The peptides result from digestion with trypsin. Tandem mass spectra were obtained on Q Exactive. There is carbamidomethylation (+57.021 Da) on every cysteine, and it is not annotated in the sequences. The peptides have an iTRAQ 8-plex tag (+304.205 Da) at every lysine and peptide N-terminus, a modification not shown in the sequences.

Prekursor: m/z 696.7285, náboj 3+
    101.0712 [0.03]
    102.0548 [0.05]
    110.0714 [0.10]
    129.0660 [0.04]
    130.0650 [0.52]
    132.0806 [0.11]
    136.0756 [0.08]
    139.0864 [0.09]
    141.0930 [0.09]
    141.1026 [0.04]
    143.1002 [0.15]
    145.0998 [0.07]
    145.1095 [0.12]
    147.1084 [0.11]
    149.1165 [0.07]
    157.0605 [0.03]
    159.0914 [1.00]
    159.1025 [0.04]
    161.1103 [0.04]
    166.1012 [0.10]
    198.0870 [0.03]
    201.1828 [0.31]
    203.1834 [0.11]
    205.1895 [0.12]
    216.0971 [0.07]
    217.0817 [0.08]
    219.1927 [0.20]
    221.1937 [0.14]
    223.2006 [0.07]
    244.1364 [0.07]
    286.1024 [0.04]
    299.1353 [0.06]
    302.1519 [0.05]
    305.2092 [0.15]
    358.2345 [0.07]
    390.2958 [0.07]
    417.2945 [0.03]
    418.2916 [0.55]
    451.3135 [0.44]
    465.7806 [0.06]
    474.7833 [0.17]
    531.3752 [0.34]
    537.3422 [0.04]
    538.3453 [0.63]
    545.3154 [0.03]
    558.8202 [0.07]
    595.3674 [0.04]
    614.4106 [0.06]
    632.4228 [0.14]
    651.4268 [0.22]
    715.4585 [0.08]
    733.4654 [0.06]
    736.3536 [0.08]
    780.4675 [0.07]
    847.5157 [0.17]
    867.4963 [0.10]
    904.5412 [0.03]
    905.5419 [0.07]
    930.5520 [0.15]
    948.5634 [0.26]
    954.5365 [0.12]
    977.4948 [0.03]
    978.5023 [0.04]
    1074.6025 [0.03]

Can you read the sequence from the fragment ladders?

Precursor (3+) at m/z 696.7285: neutral mass 2087.164 Da.

Series: y; read from: C-terminus; start: water plus a proton (19.018):
y1 451.3135: +432.2957 = K(+304.21)
y2 538.3453: +87.0318 = S
y3 651.4268: +113.0815 = L/I
y4 780.4675: +129.0407 = E
y5 867.4963: +87.0288 = S
y6 954.5365: +87.0402 = S
MH+ - last y ion: 1133.63 = a gap (residues unknown)

b ladder (N-terminus first), start = proton (1.007):
b1 418.2916: +417.2843 = L/I with the terminal +304.21
b2 531.3752: +113.0836 = L/I
b3 632.4228: +101.0476 = T
b4 733.4654: +101.0426 = T
b5 847.5157: +114.0503 = N
b6 948.5634: +101.0477 = T

Across the two ladders, b 948.5634 to the complement of y 954.5365: 186.08 = W

The matched peptide reads ILTTNTWSSELSK and has a calculated mass of 2087.172 Da. These steps cannot tell L from I.

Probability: 99%
Explained peaks: [(159.09, "immonium W"), (538.35, "y2"), (418.29, "b1"), (451.31, "y1"), (531.38, "b2"), (948.56, "b6"), (651.43, "y3"), (847.52, "b5"), (305.21, "cleaved tag"), (930.55, "b6-H2O"), (632.42, "b3"), (954.54, "y6"), (867.50, "y5"), (715.46, "b4-H2O"), (217.08, "internal SE"), (216.10, "internal TN"), (780.47, "y4"), (390.30, "a1"), (614.41, "b3-H2O"), (733.47, "b4"), (102.05, "immonium E"), (198.09, "internal TN-H2O")]